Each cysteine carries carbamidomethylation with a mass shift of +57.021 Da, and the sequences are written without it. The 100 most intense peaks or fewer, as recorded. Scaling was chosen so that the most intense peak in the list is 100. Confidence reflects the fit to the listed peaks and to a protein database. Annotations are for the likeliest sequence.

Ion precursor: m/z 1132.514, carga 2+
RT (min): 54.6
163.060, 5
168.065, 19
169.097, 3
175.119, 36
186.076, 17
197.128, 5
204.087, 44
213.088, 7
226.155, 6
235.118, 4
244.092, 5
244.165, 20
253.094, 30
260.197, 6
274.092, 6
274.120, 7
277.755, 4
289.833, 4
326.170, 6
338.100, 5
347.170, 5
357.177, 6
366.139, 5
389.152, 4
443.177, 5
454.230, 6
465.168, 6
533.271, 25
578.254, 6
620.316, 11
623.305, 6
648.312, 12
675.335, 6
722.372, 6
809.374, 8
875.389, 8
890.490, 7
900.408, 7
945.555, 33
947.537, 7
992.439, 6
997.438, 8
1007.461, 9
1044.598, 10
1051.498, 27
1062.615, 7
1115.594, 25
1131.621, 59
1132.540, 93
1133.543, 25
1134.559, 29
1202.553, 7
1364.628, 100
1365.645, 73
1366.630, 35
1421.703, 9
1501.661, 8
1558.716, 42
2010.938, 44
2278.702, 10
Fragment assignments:
175.119	y1 +R
347.170	y3 +GD
533.271	y5 +SV
809.374	y7 +FE
1051.498	y9 +EI
1364.628	y12 +PTD
1501.661	y13 +H
1558.716	y14 +G
253.094	b2 +DH
465.168	b4 +PD
578.254	b5 +L
900.408	b8 +QGH
997.438	b9 +P
326.170	int PDL
357.177	int DLQ
443.177	int PTDE
454.230	int PDLQ
648.312	int PDLQGH
Top candidate: DHPDLQGHPTDEIFESVGDR (very strong, 99%)
Formula: C96H142N28O36
Monoisotopic mass: 2263.0142 Da
Explained intensity: 33%
Bonds covered: 12 of 19
Residues the ladder does not order: D1-H2, P3-D4, T10-D11, E12-I13, F14-E15, S16-V17, G18-D19

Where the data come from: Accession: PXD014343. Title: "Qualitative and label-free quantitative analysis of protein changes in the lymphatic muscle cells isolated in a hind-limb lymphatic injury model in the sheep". Species of origin: Ovis aries. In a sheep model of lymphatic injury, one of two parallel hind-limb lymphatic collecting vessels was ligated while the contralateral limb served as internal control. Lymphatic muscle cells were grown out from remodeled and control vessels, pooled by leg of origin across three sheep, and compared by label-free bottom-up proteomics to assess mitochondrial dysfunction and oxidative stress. Recorded for this sample: material: primary lymphatic muscle cells (cultured); medium: DMEM high glucose with 10% fetal bovine serum; pooling: cells pooled from three sheep by leg of origin. Proteolysis was carried out with trypsin. Data acquired on Q Exactive.